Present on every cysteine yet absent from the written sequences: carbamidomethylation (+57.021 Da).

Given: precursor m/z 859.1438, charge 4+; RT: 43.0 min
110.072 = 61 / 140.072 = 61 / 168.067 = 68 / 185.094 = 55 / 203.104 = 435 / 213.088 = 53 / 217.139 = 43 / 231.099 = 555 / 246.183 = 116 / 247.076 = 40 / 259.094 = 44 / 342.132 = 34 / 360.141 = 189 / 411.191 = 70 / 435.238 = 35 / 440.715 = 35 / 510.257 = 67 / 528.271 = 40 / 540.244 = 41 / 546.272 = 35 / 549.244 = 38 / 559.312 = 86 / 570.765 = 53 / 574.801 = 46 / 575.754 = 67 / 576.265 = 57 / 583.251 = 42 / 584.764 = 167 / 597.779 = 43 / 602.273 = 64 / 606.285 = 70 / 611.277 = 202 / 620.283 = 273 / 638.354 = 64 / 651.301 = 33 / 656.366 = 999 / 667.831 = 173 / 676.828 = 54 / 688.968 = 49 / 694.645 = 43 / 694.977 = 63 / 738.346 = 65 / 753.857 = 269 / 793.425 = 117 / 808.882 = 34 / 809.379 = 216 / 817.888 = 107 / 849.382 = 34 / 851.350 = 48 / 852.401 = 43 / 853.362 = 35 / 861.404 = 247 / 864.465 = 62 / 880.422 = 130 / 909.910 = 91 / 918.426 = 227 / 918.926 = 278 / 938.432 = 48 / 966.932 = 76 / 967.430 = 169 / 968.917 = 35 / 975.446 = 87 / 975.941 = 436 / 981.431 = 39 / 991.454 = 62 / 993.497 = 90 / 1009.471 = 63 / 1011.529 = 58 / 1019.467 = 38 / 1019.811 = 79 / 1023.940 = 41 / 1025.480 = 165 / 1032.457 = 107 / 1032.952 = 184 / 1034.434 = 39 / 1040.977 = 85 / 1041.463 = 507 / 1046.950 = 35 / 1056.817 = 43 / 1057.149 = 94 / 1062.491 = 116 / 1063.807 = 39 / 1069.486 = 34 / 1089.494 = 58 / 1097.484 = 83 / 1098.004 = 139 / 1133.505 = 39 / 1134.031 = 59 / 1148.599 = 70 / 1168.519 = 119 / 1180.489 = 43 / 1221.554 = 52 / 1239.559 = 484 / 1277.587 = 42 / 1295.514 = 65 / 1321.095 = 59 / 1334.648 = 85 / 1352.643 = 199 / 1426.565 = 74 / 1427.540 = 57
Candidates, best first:
#1 TEEPTVHSSEAAIMN[+0.9840]NSQGDGEHFAHPPSEVK | moderate, 65%
#2 TEEPTVHSSEAAIMNN[+0.9840]SQGDGEHFAHPPSEVK | very low, 35%
Localization is not certain.
Taxon: Homo sapiens | Precursor neutral mass: 3432.546 Da
Peak annotations for the first candidate: imm(H) at 110.072; internal PS at 185.094; a2 at 203.104; b2-H2O at 213.088; b2 at 231.099; y2 at 246.183; internal MN[+0.9840] at 247.076; internal EE at 259.094; b3-H2O at 342.132; b3 at 360.141; internal PPSE at 411.191; internal PTVH at 435.238; internal PPSEV at 510.257; b10-H2O 2+ at 540.244; b10 2+ at 549.244; y5 at 559.312; y10 2+ at 574.801; b11-H2O 2+ at 575.754; b11 2+ at 584.764; b12-H2O 2+ at 611.277; b12 2+ at 620.283; y6-H2O at 638.354; y6 at 656.366; y12 2+ at 667.831; b13 2+ at 676.828; y19 3+ at 694.645; y19 3+ isotope at 694.977; y14 2+ at 753.857; y7 at 793.425; y15-H2O 2+ at 808.882; y15-NH3 2+ at 809.379; y15 2+ at 817.888; y16-H2O 2+ at 852.401; y16 2+ at 861.404; y8 at 864.465; y17-NH3 2+ at 909.910; y17 2+ at 918.426; y17 2+ isotope at 918.926; y18-H2O 2+ at 966.932; y18-NH3 2+ at 967.430; y18 2+ at 975.941; y9 at 1011.529; y29 3+ at 1025.480; y19-H2O 2+ at 1032.457; y19-NH3 2+ at 1032.952; y19 2+ at 1041.463; a10 at 1069.486; y20-NH3 2+ at 1089.494; b10 at 1097.484; y20 2+ at 1098.004; y10 at 1148.599; b11 at 1168.519; b12-H2O at 1221.554; b12 at 1239.559; y12 at 1334.648; b13 at 1352.643

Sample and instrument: Species sampled: Homo sapiens. Digestion protease: trypsin. Fragment ions were generated by HCD.